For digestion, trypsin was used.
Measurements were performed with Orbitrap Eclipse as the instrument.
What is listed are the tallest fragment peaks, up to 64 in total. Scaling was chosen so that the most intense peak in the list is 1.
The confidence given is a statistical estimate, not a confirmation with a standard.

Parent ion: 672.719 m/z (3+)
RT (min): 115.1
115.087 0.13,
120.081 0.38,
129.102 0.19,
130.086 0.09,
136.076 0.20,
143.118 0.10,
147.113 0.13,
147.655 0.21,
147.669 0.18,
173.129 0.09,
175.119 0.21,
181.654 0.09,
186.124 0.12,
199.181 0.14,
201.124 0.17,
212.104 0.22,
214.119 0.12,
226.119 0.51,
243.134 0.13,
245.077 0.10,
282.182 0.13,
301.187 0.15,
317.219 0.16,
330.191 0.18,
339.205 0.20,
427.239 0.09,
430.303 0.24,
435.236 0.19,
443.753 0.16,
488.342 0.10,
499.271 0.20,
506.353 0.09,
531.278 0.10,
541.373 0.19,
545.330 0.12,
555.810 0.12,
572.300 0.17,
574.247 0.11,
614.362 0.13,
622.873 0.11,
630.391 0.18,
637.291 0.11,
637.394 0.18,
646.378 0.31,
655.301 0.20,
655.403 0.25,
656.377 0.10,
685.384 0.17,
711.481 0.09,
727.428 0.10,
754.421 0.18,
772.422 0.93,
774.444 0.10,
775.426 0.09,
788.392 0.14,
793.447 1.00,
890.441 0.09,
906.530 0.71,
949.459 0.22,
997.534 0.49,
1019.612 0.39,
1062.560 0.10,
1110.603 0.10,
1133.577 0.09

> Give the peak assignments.
F immonium (120.081) | y1-H2O (129.102) | y1-NH3 (130.086) | y1 (147.113) | internal SL-CO (173.129) | internal SL (201.124) | internal PQ (226.119) | y3 (317.219) | internal PQL (339.205) | y4 (430.303) | b9++ (435.236) | b10++ (499.271) | y5 (545.330) | b11++ (555.810) | b6 (572.300) | y11-NH3++ (614.362) | y11++ (622.873) | y6 (646.378) | b7 (685.384) | b8-H2O (754.421) | b8 (772.422) | y7-H2O (775.426) | y7 (793.447) | y8 (906.530) | b10 (997.534) | y9 (1019.612) | b11 (1110.603)

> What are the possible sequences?
AGIKDSLSPQLLFTDLGLK
Certainty: very high
Lower-ranked matches: none found

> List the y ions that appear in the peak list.
y1, y3, y4, y5, y6, y7, y8, y9 and y11.